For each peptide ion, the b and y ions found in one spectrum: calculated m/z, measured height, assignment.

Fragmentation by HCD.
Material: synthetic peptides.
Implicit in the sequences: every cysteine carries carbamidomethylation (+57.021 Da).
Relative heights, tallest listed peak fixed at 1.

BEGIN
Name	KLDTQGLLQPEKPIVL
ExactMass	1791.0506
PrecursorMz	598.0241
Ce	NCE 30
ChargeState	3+
m/z          abundance    ion
132.102      0.28         y1+
231.170      0.14         y2+
242.186      0.02         b2+
293.663      0.01         b5++
322.174      0.07         b6++
357.213      0.04         b3+
378.716      0.09         b7++
398.252      0.39         y7++
435.258      0.07         b8++
441.307      0.23         y4+
458.261      0.01         b4+
499.287      0.02         b9++
569.402      0.09         y5+
586.320      0.06         b5+
643.341      0.41         b6+
676.383      0.08         b12++
698.445      0.04         y6+
724.909      0.04         b13++
756.425      0.92         b7+
781.451      0.10         b14++
795.497      1.00         y7+
830.985      0.05         b15++
869.509      0.44         b8+
923.556      0.02         y8+
997.568      0.25         b9+
1223.663     0.02         b11+
END

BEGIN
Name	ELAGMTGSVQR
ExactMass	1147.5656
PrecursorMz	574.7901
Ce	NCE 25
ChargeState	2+
m/z          abundance    ion
175.119      0.06         y1+
243.134      0.34         b2+
314.171      0.08         b3+
453.727      0.09         y9++
546.299      0.57         y5+
647.347      1.00         y6+
778.388      0.22         y7+
835.409      0.60         y8+
906.446      0.89         y9+
END

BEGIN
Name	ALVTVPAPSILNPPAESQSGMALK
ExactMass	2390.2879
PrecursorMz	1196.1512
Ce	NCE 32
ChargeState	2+
m/z          abundance    ion
147.113      0.02         y1+
185.128      0.23         b2+
260.197      0.02         y2+
284.197      0.16         b3+
331.234      0.02         y3+
385.245      0.30         b4+
484.313      0.06         b5+
519.296      0.03         y5+
581.366      0.02         b6+
606.328      0.04         y6+
608.306      0.03         y12++
821.419      0.07         y8+
870.453      0.08         y17++
950.461      0.03         y9+
954.498      0.07         y19++
1118.551     0.10         y11+
1215.604     1.00         y12+
1329.647     0.20         y13+
1442.731     0.10         y14+
1555.815     0.02         y15+
1642.847     0.02         y16+
1739.900     0.16         y17+
1810.937     0.02         y18+
1907.990     0.30         y19+
END

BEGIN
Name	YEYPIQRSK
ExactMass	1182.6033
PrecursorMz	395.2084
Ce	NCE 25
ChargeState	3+
m/z          abundance    ion
147.113      0.01         y1+
259.656      0.01         y4++
293.113      0.30         b2+
316.198      0.05         y5++
364.724      1.00         y6++
390.246      0.03         y3+
446.256      1.00         y7++
456.177      0.03         b3+
510.777      0.31         y8++
518.305      0.22         y4+
553.229      0.03         b4+
631.389      0.15         y5+
728.441      0.29         y6+
END

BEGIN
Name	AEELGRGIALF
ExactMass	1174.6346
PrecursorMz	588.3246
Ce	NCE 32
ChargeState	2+
m/z          abundance    ion
166.086      0.53         y1+
201.087      0.41         b2+
279.170      0.20         y2+
330.130      0.15         b3+
350.207      0.01         y3+
357.182      0.01         b7++
413.725      0.04         b8++
443.214      0.01         b4+
449.243      0.03         b9++
656.336      0.06         b6+
676.414      0.03         y6+
713.358      0.09         b7+
733.436      0.33         y7+
826.442      0.29         b8+
846.520      0.26         y8+
897.479      1.00         b9+
975.562      0.38         y9+
1010.563     0.32         b10+
1104.605     0.01         y10+
END

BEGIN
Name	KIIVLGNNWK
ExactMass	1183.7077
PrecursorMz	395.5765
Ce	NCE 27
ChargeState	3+
m/z          abundance    ion
147.113      0.05         y1+
242.186      0.03         b2+
281.143      0.01         y4++
309.653      0.01         y5++
333.192      0.14         y2+
355.270      0.30         b3+
366.195      0.04         y6++
447.235      0.11         y3+
454.339      0.91         b4+
561.278      0.15         y4+
567.423      0.03         b5+
618.299      1.00         y5+
624.444      0.02         b6+
731.383      0.20         y6+
738.487      0.01         b7+
END

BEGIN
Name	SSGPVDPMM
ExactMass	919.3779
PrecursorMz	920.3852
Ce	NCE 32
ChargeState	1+
m/z          abundance    ion
150.058      0.03         y1+
281.099      0.33         y2+
329.146      0.07         b4+
378.152      1.00         y3+
428.214      0.17         b5+
493.179      0.33         y4+
543.241      0.26         b6+
640.294      0.05         b7+
689.300      0.10         y6+
746.321      0.08         y7+
771.334      0.09         b8+
END